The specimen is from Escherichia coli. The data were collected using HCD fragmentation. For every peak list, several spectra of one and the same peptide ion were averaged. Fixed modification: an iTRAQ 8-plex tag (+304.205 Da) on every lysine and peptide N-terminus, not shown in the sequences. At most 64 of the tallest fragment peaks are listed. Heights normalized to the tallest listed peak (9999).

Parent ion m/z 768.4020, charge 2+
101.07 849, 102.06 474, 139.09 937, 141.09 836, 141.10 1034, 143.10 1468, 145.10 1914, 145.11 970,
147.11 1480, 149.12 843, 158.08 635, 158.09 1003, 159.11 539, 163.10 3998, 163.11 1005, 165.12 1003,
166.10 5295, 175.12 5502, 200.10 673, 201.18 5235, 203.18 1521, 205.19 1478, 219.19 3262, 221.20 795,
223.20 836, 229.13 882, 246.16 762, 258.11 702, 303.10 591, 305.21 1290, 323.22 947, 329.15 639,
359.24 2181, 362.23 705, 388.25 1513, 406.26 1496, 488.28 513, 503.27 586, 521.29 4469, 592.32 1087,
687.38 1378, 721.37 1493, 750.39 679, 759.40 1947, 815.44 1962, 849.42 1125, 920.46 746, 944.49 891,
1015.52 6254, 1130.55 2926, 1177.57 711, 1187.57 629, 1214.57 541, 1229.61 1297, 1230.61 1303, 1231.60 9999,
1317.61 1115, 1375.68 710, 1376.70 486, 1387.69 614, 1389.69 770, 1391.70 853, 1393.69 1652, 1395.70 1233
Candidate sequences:
#1 TDAEQAQELAR, very high
Mods: only the fixed ones
Theoretical neutral mass: 1534.7894 Da
Bond coverage: 10 of 10
Protein's organism: Escherichia coli
Residues whose order the peaks leave open: none
Fragment assignments:
101.07 → imm. Q
102.06 → imm. E
158.09 → y1-NH3
175.12 → y1
229.13 → y2-NH3
246.16 → y2
305.21 → cleaved tag
329.15 → internal-AEQ
359.24 → y3
406.26 → b1
488.28 → y4
503.27 → b2-H2O
521.29 → b2
592.32 → b3
687.38 → y6
721.37 → b4
759.40 → precursor-H2O^2
815.44 → y7
849.42 → b5
920.46 → b6
944.49 → y8
1015.52 → y9
1130.55 → y10
1177.57 → b8